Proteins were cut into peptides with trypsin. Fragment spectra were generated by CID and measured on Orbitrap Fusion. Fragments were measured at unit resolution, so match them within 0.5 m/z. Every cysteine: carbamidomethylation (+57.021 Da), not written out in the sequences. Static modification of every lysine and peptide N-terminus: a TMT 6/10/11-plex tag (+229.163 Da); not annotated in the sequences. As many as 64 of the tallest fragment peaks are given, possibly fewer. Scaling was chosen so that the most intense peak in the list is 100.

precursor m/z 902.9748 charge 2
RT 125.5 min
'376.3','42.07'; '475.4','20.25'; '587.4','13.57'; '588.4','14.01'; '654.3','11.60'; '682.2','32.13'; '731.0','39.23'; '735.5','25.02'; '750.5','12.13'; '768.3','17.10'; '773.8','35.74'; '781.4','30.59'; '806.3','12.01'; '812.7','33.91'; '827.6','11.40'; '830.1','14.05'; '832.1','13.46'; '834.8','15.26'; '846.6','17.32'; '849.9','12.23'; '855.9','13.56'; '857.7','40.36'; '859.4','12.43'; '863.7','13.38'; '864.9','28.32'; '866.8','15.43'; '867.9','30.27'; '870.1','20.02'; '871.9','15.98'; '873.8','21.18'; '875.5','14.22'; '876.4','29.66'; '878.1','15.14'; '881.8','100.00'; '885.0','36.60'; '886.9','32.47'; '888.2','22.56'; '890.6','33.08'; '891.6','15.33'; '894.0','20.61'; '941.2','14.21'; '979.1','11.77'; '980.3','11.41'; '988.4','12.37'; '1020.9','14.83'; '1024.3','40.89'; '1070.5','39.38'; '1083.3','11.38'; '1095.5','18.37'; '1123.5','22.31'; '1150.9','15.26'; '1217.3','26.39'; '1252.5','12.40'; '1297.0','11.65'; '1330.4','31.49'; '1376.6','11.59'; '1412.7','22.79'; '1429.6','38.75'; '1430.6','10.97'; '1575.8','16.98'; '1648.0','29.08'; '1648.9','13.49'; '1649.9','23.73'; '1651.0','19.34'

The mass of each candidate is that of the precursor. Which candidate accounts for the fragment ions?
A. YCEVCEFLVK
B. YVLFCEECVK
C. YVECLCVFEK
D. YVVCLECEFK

Best fit: A
Count of matched b and y ions: 16 for A, 5 for B, 6 for C and 6 for D.

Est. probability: 99%
What each peak is: [(376.3, "y1"), (475.4, "y2"), (588.4, "y3"), (654.3, "a3"), (682.2, "b3"), (735.5, "y4"), (781.4, "b4"), (846.6, "y5-H2O"), (894.0, "precursor-H2O²⁺"), (941.2, "b5"), (1024.3, "y6"), (1070.5, "b6"), (1123.5, "y7"), (1217.3, "b7"), (1252.5, "y8"), (1330.4, "b8"), (1412.7, "y9"), (1429.6, "b9"), (1430.6, "b9 isotope")]